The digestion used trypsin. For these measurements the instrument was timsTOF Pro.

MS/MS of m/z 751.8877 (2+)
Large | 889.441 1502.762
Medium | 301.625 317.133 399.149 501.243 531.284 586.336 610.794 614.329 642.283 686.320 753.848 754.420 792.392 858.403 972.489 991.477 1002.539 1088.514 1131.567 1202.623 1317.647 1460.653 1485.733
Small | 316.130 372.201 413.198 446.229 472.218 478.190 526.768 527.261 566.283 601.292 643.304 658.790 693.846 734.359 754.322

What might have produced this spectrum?
GKWEIPFNPADTK [99%]

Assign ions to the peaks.
531.284 -> y5, 792.392 -> y7, 889.441 -> y8, 1002.539 -> y9, 1131.567 -> y10, 566.283 -> y10++, 1317.647 -> y11, 372.201 -> b3, 501.243 -> b4, 614.329 -> b5, 972.489 -> b8, 526.768 -> b9-NH3++, 586.336 -> a5, 1502.762 -> parent, 316.130 -> internal WE, 527.261 -> internal PFNPA, 642.283 -> internal PFNPAD

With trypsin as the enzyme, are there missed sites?
After K2; 1 in total.

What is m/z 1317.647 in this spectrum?
The ion y11 gives the peak at m/z 1317.647; it corresponds to the last 11 residues (WEIPFNPADTK), charge 1+.

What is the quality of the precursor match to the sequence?
Expected m/z 751.8855; deviation +2.9 ppm.